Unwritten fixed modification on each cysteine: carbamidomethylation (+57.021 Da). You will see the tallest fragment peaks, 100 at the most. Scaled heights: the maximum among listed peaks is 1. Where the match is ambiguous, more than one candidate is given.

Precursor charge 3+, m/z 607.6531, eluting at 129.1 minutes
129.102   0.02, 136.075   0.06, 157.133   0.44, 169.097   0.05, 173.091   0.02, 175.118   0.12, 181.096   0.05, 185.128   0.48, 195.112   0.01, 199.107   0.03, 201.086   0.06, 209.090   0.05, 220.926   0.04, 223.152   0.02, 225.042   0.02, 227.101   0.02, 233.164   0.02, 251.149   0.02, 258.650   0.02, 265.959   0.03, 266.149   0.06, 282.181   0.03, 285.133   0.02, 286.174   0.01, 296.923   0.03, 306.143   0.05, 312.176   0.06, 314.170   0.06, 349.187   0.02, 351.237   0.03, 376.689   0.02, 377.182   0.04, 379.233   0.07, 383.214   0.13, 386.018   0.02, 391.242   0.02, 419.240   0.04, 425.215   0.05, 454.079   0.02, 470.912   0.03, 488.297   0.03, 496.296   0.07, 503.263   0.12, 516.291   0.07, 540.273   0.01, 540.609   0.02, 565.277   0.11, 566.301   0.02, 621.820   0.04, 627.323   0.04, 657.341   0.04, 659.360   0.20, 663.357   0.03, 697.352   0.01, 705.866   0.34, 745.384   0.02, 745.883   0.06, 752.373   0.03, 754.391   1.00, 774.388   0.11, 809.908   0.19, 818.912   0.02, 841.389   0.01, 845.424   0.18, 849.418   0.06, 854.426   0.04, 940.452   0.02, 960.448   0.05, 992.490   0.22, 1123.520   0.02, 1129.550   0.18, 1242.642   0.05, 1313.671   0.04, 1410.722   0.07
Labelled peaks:
mz,ion
175.118,y(1)
312.176,y(2)
383.214,y(3)
496.296,y(4)
659.360,y(5)
774.388,y(6)
845.424,y(7)
992.490,y(8)
1129.550,y(9)
565.277,y(9)^2
1242.642,y(10)
621.820,y(10)^2
1313.671,y(11)
657.341,y(11)^2
1410.722,y(12)
705.866,y(12)^2
754.391,y(13)^2
503.263,y(13)^3
818.912,y(14)^2
854.426,y(15)^2
185.128,b(2)
314.170,b(3)
697.352,y(12)-NH3^2
745.384,y(13)-H2O^2
745.883,y(13)-NH3^2
809.908,y(14)-H2O^2
157.133,a(2)
286.174,a(3)
169.097,internal PA
173.091,internal AE-CO
195.112,internal PP
199.107,internal EP-CO
201.086,internal AE
209.090,internal EP-H2O
223.152,internal LH-CO
227.101,internal EP
251.149,internal LH
266.149,internal PPA
282.181,internal PAL
285.133,internal HF
379.233,internal PPAL
419.240,internal PALH
516.291,internal PPALH
663.357,internal PPALHF
136.075,imm(Y)
Leading candidate: LAEPPALHFADYLAHR
Estimated probability: 99%
Could also be: n/a
Modifications: none | Monoisotopic mass: 1819.9370 Da | Precursor error: +0.3 ppm | Bond coverage: 15 of 15 | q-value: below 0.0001 | Protein's organism: Pseudomonas aeruginosa | Precursor neutral mass: 1819.937 Da | Stretches of unproven order: none

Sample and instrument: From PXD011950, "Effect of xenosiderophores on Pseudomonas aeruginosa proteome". Species of origin: Pseudomonas aeruginosa PAO1. The study asks how Pseudomonas aeruginosa changes its proteome when it senses siderophores made by other microbes (xenosiderophores). PAO1 was grown under iron starvation with or without different xenosiderophores, and cell lysates were analysed by shotgun proteomics in biological triplicates. The sample: strain: PAO1; material: cell lysate; medium: iron-starvation medium. Enzymatic digestion was performed using trypsin. Which instrument? Q Exactive.